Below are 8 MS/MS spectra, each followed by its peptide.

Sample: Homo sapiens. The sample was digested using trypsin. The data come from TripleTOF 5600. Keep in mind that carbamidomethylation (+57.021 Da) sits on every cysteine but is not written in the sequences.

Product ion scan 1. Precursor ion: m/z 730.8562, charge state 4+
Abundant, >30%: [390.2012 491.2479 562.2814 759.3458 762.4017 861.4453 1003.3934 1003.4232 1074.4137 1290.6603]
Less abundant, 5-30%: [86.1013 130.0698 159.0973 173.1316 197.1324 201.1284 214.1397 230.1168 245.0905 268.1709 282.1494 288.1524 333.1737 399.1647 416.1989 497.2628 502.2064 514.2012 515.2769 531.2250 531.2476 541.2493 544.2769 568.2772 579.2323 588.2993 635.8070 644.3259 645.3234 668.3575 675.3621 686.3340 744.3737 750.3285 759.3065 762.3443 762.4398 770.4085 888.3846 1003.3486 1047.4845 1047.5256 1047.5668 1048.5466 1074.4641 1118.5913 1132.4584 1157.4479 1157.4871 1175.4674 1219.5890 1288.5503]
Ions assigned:
333.1737  y3
390.2012  y4
491.2479  y5
562.2814  y6
675.3621  y7
762.4017  y8
1047.5668  y10
1118.5913  y11
1290.6603  y13
288.1524  b2
531.2250  b4
644.3259  b5
759.3458  b6
888.3846  b7
1003.4232  b8
502.2064  b8++
1074.4641  b9
130.0698  y2-NH3++
544.2769  y6-H2O
515.2769  y10-H2O++
514.2012  b4-NH3
1157.4871  b10-H2O
750.3285  b13-H2O++
Suggested sequence: RMQDLDEDATLTQLATAWVSLATGGEK 0.99
Species: Homo sapiens

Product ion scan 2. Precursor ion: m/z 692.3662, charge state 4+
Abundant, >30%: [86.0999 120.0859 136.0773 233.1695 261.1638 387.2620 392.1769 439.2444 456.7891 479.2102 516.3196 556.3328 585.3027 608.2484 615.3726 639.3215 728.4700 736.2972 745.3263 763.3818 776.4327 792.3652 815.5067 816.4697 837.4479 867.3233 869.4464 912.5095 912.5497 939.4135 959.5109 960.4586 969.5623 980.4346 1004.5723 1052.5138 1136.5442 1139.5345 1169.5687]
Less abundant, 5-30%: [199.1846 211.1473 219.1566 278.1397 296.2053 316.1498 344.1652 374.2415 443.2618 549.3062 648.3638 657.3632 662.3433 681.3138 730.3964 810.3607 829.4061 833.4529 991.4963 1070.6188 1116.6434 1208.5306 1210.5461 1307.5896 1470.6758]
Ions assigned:
516.3196  y4
615.3726  y5
728.4700  y6
815.5067  y7
912.5497  y8
969.5623  y9
1070.6188  y10
261.1638  b2
374.2415  b3
648.3638  y12-NH3++
233.1695  a2
Suggested sequence: LFLASLPGSTHSTAAELTGPSLVEVLR 0.90
Species: Homo sapiens

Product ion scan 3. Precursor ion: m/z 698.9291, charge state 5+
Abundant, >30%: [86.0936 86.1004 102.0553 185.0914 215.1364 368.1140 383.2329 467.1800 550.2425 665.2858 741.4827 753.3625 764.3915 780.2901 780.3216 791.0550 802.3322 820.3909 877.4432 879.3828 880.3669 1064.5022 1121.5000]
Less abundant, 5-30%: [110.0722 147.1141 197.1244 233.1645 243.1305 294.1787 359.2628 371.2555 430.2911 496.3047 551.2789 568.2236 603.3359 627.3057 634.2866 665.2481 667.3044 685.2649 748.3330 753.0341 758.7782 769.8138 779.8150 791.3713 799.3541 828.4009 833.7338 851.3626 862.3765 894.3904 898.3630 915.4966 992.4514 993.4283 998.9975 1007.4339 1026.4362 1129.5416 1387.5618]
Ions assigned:
147.1141  y1
359.2628  y3
741.4827  y7
998.9975  y17++
1064.5022  y18++
753.0341  y19+++
833.7338  y21+++
665.2858  b6
780.3216  b7
879.3828  b8
992.4514  b9
1121.5000  b10
185.0914  a2
86.0936  imm. L/I
102.0553  imm. E
110.0722  imm. H
753.3625  y19+++ isotope
Suggested sequence: DPTVHDDVLELEMDELNRHECMAPLTALVK 0.90
Species: Homo sapiens

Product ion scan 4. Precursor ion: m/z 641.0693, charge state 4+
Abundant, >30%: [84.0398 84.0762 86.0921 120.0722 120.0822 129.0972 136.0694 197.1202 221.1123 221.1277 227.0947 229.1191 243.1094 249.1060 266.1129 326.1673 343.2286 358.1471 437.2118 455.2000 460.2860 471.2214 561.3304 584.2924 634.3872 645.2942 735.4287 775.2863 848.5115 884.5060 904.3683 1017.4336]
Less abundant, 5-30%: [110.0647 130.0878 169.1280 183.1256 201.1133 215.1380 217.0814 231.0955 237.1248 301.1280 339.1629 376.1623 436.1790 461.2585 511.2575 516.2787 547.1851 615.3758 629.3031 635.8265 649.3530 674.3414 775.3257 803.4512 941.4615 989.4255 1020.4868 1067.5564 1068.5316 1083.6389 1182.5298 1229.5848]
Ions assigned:
460.2860  y4
561.3304  y5
803.4512  y7
1067.5564  y9
547.1851  b4
775.2863  b6
1017.4336  b8
1229.5848  b10
989.4255  a8
Suggested sequence: CDRDLDELIVQHYTELTTAIR 0.90
Species: Homo sapiens

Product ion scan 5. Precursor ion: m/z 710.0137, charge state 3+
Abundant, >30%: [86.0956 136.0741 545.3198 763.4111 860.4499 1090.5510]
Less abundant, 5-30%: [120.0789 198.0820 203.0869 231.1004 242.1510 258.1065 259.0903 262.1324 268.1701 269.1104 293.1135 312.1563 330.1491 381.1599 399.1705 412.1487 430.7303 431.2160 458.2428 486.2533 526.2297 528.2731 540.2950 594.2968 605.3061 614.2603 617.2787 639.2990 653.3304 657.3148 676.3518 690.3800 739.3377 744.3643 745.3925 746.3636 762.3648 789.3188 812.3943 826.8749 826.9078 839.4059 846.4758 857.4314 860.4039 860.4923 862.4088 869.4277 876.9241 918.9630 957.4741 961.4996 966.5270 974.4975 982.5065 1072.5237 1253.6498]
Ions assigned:
545.3198  y5
763.4111  y7
860.4499  y8
430.7303  y8++
961.4996  y9
1090.5510  y10
762.3648  b7
745.3925  y7-H2O
746.3636  y7-NH3
1072.5237  y10-H2O
657.3148  b6-H2O
744.3643  b7-H2O
857.4314  b8-H2O
431.2160  int(TLDT)
86.0956  imm. L/I
136.0741  imm. Y
Suggested sequence: MTLDTLSIYETPSMGLLDK 0.90
Species: Homo sapiens

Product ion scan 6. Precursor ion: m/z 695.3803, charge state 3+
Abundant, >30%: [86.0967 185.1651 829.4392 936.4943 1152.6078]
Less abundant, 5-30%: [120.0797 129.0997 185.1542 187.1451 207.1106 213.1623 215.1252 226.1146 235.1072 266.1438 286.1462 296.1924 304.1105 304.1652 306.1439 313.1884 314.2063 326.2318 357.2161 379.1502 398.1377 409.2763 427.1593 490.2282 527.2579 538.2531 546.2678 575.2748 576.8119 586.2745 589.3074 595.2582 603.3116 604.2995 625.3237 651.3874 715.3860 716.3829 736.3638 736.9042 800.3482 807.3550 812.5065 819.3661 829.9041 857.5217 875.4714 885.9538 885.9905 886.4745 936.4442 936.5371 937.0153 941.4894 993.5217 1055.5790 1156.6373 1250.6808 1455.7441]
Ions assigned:
304.1652  y2
490.2282  y4
603.3116  y5
716.3829  y6
1055.5790  y9
1152.6078  y10
576.8119  y10++
829.4392  y13++
885.9905  y14++
936.4943  y15++
213.1623  b2
314.2063  b3
286.1462  y2-H2O
586.2745  y5-NH3
941.4894  y8-NH3
296.1924  b3-H2O
409.2763  b4-H2O
185.1651  a2
86.0967  imm. L/I
Suggested sequence: VITLWYRPPELLLGEER 0.99

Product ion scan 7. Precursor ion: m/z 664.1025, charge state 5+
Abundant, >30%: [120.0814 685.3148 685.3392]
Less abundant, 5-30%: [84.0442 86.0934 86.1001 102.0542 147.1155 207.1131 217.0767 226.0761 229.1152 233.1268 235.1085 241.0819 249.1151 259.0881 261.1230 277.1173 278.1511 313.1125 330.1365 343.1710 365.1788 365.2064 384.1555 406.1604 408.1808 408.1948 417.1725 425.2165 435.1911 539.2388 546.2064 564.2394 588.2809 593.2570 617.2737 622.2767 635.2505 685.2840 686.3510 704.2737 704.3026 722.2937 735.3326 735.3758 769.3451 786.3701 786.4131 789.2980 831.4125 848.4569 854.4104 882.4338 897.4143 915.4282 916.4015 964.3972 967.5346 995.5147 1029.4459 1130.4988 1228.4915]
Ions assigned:
147.1155  y1
278.1511  y2
425.2165  y3
588.2809  y4
685.3392  y5
343.1710  y5++
786.3701  y6
915.4282  y7
1130.4988  y9
435.1911  b4
564.2394  b5
722.2937  b7
964.3972  b9
261.1230  y2-NH3
408.1948  y3-NH3
769.3451  y6-NH3
897.4143  y7-H2O
417.1725  b4-H2O
704.3026  b7-H2O
330.1365  int(SNQ)
406.1604  int(FEE)
84.0442  imm. E-H2O
102.0542  imm. E
120.0814  imm. F
Suggested sequence: ASFEEASNQLINHIEQFLDTNETPYFMK 0.90
Species: Homo sapiens

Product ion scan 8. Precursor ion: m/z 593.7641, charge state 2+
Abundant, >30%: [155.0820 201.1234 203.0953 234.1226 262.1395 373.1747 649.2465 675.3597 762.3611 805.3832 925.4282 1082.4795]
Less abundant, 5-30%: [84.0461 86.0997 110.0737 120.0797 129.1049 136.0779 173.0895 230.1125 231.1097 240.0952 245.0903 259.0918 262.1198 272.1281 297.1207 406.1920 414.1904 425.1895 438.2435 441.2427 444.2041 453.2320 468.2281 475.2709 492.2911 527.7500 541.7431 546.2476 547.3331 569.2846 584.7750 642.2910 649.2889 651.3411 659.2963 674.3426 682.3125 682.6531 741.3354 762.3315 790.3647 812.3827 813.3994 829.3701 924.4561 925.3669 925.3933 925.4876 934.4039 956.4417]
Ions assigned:
262.1395  y2
762.3611  y6
925.4282  y7
262.1198  b2
425.1895  b3
925.3933  b7
129.1049  y1-H2O
373.1747  y3-H2O
527.7500  y8-H2O++
245.0903  b2-NH3
649.2889  b5-H2O
234.1226  a2
584.7750  prec-H2O++
84.0461  imm. E-H2O
86.0997  imm. L/I
120.0797  imm. F
136.0779  imm. Y
Suggested sequence: NFYLEEEDK 0.90
Species: Homo sapiens